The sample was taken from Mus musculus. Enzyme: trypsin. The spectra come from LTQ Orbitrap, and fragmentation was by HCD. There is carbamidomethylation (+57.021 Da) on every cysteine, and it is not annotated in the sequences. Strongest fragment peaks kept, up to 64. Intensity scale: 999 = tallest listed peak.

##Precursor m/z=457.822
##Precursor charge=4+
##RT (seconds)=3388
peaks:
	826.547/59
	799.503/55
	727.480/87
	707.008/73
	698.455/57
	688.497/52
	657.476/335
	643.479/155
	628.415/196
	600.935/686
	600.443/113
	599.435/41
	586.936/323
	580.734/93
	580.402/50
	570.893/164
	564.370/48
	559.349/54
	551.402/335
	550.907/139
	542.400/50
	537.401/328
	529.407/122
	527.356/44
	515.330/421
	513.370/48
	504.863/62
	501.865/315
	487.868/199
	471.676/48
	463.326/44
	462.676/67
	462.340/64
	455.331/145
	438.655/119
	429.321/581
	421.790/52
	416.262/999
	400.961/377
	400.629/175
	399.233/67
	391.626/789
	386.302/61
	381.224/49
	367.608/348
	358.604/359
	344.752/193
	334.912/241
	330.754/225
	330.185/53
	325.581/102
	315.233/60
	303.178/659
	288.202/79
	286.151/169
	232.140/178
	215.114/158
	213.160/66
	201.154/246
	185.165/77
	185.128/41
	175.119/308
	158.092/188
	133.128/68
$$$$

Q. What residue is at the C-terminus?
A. The residue is arginine (R).

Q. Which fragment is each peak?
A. 416.262 = y4; 600.935 = b10++; 303.178 = y3; 515.330 = y5; 400.961 = b10+++; 551.402 = b9++; 657.476 = b11++; 501.865 = b8++; 175.119 = y1; 334.912 = b8+++; 628.415 = y6; 344.752 = b5++; 158.092 = y1-NH3; 232.140 = y2; 286.151 = y3-NH3; 570.893 = y11++; 215.114 = y2-NH3; 438.655 = b11+++; 580.734 = y15+++ isotope; 727.480 = y7; 185.165 = VL-CO internal; 707.008 = b12++; 399.233 = y4-NH3; 213.160 = VL internal; 315.233 = K[Dimethyl:2H(4)]PG internal; 826.547 = y8; 421.790 = b7++; 688.497 = b5; 542.400 = b9-H2O++; 580.402 = y15+++; 471.676 = b12+++; 513.370 = PGK[Dimethyl:2H(4)]VV internal; 185.128 = LA internal

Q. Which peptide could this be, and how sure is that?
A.
- [Dimethyl:2H(4)]-GK[Dimethyl:2H(4)]FMK[Dimethyl:2H(4)]PGK[Dimethyl:2H(4)]VVLVLAGR: 90%

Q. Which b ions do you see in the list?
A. b5, b7, b8, b9, b10, b11 and b12.

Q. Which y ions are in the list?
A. y1, y2, y3, y4, y5, y6, y7, y8, y11 and y15.